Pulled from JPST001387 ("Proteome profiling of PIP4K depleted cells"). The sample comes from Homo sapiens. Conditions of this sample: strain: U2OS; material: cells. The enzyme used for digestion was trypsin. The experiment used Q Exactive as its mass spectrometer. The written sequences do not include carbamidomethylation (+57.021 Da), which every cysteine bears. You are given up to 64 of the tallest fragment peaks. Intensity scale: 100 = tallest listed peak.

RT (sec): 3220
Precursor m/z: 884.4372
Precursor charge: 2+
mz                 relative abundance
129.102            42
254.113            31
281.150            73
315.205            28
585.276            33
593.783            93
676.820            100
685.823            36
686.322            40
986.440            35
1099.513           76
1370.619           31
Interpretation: KVSPESNEDISTTVVY - fairly high, 90%
Modified residues: none
Elemental formula: C76H122N18O30
Calculated mass: 1766.8574 Da
Bonds covered: 5 of 15
Protein's organism: Homo sapiens
Observed mass: 1766.860 Da
Labelled peaks: y2+ (281.15); b3+ (315.21); b11-NH3++ (585.28); b11++ (593.78); b13-H2O++ (685.82); b13-NH3++ (686.32); b9+ (986.44); b10+ (1099.51)